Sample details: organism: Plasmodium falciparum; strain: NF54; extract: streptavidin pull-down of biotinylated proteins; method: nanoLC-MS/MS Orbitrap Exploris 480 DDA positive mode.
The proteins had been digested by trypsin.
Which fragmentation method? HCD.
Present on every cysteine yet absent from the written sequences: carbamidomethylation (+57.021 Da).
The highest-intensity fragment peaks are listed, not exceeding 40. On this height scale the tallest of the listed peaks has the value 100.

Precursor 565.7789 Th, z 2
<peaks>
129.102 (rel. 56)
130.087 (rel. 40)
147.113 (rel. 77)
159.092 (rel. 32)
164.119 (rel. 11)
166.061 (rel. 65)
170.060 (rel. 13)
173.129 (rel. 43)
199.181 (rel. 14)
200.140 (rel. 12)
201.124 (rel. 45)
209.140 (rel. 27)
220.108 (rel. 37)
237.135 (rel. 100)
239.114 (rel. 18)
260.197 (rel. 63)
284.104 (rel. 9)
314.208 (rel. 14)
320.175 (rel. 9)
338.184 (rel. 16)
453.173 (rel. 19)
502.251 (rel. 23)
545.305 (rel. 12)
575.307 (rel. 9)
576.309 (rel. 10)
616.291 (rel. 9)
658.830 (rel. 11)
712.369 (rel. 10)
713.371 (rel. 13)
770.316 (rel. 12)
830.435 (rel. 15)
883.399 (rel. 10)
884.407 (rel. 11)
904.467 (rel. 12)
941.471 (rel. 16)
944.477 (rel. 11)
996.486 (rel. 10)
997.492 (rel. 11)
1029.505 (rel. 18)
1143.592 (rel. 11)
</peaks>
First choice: WNTLNPEEK (firm)
Monoisotopic mass: 1129.5404 Da
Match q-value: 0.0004
Assignments: 147.113 y1; 502.251 y4; 616.291 y5; 830.435 y7; 944.477 y8; 129.102 y1-H2O; 130.087 y1-NH3; 284.104 b2-NH3; 159.092 imm W
Probable second peptide in the scan: VHTVLISTQHAEDIK, charge 3, m/z 564.31; its peaks: 237.135 b2; 260.197 y2; 338.184 b3; 575.307 y5; 712.369 y6; 941.471 y8